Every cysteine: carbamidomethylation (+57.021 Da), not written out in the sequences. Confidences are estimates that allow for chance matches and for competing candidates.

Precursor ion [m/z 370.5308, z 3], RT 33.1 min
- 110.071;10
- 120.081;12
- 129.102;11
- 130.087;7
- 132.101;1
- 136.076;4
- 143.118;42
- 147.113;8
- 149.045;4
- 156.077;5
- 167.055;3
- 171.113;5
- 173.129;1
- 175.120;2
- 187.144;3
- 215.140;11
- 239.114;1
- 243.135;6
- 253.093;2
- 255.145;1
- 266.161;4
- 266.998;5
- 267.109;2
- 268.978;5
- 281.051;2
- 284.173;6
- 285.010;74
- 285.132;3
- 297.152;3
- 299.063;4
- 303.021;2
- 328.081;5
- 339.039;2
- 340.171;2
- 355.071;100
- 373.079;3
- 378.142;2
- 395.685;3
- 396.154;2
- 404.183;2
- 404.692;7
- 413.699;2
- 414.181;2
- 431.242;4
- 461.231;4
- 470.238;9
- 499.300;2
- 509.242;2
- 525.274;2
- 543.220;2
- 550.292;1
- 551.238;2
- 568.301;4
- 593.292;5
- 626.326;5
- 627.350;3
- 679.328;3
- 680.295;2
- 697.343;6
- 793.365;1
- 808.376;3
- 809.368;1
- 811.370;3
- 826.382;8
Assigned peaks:
- 147.11: y1 +K
- 284.17: y2 +H
- 431.24: y3 +F
- 568.30: y4 +H
- 697.34: y5 +E
- 826.38: y6 +E
- 413.70: y6++
- 470.24: y7++ +L
- 171.11: b2 +GL
- 340.17: b6++
- 129.10: y1-H2O
- 130.09: y1-NH3
- 266.16: y2-H2O
- 550.29: y4-H2O
- 808.38: y6-H2O
- 809.37: y6-NH3
- 404.69: y6-H2O++
- 461.23: y7-H2O++
- 143.12: a2
- 378.14: internal EEH-H2O
- 396.15: internal EEH
- 414.18: internal EHF
- 543.22: internal EEHF
- 551.24: internal EHFH
- 110.07: immonium H
- 120.08: immonium F
Proposed sequence: GLLEEHFHK - high
Molecular formula: C51H76N14O14; Calculated mass: 1108.5665 Da; Precursor error: +3.6 ppm; Intensity explained: 37%; Bond coverage: 7 of 8; Protein match: Serine hydroxymethyltransferase (shmt1, Q7SXN1); Position in protein: 409-417; Species: Danio rerio; Neutral mass: 1108.571 Da

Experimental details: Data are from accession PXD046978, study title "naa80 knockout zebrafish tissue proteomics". The origin of the sample is Danio rerio. Recorded for this sample: material: gut; genotype: wild type. Proteolytic enzyme: trypsin. Tandem mass spectra were obtained on Orbitrap Exploris 480 by means of HCD fragmentation.